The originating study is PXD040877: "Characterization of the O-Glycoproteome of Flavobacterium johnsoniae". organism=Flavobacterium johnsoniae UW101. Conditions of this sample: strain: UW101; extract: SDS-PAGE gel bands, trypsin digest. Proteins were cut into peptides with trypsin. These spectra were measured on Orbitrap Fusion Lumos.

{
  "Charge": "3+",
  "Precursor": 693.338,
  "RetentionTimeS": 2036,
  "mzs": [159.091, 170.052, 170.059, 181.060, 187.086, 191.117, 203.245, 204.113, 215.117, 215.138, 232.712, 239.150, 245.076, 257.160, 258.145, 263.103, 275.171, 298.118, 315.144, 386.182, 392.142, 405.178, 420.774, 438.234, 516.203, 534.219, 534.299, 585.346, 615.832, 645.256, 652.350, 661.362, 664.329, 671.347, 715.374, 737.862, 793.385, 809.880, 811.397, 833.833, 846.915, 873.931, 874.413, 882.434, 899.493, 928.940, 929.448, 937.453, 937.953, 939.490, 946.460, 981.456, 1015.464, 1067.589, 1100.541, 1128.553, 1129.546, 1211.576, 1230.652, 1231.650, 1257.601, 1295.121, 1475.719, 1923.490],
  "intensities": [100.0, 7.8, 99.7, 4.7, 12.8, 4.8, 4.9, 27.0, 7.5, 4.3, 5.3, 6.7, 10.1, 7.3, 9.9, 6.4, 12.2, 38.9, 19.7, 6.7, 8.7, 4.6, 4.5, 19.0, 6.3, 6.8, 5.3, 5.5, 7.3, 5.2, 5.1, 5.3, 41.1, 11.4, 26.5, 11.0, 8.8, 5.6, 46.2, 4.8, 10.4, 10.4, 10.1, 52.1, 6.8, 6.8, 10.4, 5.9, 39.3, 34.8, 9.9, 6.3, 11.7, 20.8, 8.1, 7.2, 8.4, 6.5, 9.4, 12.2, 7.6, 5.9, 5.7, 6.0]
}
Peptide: WQAAFDEYKKFPEYQK
Confidence: 0.99
Chemical formula: C100H136N22O27; Share of listed intensity explained: 60%; Cleavages seen: 11 of 15; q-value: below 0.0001; Order taken from the database: A4-F5, D6-E7, P12-E13, Q15-K16
Matched peaks: Imm-W 159.091 | DE internal 245.076 | y2-H2O 257.160 | y2-NH3 258.145 | FD internal 263.103 | y2 275.171 | b2-NH3 298.118 | b2 315.144 | b3 386.182 | FDE internal 392.142 | AAFD internal 405.178 | y3 438.234 | y8++ 534.299 | y9++ 615.832 | y5 664.329 | y10-H2O++ 671.347 | y11++ 737.862 | y6-H2O 793.385 | y6 811.397 | y13++ 846.915 | y14++ 882.434 | y15-H2O++ 937.453 | y15-NH3++ 937.953 | y7 939.490 | y15++ 946.460 | y8 1067.589 | y9 1230.652 | y9 13C 1231.650